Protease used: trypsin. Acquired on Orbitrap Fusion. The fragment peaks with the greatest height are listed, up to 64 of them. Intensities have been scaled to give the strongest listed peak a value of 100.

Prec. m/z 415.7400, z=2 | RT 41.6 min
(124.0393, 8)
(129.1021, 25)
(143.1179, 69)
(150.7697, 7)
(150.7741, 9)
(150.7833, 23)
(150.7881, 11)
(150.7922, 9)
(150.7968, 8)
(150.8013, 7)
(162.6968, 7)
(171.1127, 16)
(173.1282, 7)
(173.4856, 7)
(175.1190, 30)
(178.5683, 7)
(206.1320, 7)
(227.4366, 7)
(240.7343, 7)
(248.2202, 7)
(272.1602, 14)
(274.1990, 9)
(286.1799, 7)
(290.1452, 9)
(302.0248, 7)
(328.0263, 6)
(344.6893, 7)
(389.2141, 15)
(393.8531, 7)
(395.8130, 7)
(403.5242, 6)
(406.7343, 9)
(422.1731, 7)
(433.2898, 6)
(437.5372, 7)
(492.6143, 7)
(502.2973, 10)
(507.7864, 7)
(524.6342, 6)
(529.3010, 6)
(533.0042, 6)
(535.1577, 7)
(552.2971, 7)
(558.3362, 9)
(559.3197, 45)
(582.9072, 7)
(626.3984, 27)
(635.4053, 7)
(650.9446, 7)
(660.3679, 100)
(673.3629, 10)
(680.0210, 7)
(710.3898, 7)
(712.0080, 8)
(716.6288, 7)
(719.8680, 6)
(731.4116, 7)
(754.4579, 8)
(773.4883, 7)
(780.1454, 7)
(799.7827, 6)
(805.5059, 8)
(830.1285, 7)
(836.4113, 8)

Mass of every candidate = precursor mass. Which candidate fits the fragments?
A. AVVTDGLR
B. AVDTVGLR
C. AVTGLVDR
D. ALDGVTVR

Choice C, AVTGLVDR. In terms of matched b and y ions, the counts are 3 for A, 3 for B, 8 for C and 1 for D.

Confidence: 99%
Peak assignments: y1+ = 175.1190; y2+ = 290.1452; y3+ = 389.2141; y4+ = 502.2973; y5+ = 559.3197; y6+ = 660.3679; b2+ = 171.1127; b3+ = 272.1602; a2+ = 143.1179; parent-H2O++ = 406.7343